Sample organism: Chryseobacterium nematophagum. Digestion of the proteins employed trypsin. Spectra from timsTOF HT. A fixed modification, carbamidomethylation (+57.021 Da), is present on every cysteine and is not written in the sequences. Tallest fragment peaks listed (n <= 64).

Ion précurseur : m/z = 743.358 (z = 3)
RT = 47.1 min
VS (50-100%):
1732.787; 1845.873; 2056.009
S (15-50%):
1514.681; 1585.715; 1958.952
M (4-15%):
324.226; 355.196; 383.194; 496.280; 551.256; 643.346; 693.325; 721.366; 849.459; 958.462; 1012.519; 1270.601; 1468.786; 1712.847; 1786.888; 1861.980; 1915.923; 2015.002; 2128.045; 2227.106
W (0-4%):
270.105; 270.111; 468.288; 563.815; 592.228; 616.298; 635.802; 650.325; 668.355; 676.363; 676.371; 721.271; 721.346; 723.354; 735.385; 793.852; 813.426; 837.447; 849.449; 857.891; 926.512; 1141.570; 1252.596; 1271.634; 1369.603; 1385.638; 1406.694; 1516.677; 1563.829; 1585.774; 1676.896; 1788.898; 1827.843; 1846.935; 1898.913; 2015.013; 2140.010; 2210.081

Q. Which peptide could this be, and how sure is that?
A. GDPIIFAEDEEYKAVNFDR [confident, 99%]

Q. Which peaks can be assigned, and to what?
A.
- 270.111: b3
- 355.196: a4
- 383.194: b4
- 496.280: b5
- 551.256: y4
- 635.802: y10^2
- 643.346: b6
- 650.325: y5
- 693.325: y11^2
- 721.366: y6
- 849.459: y7
- 857.891: y14-H2O^2
- 958.462: b9
- 1012.519: y8
- 1141.570: y9
- 1252.596: y10-H2O
- 1270.601: y10
- 1385.638: y11
- 1514.681: y12
- 1585.715: y13
- 1732.787: y14
- 1827.843: y15-H2O
- 1845.873: y15
- 1958.952: y16
- 2056.009: y17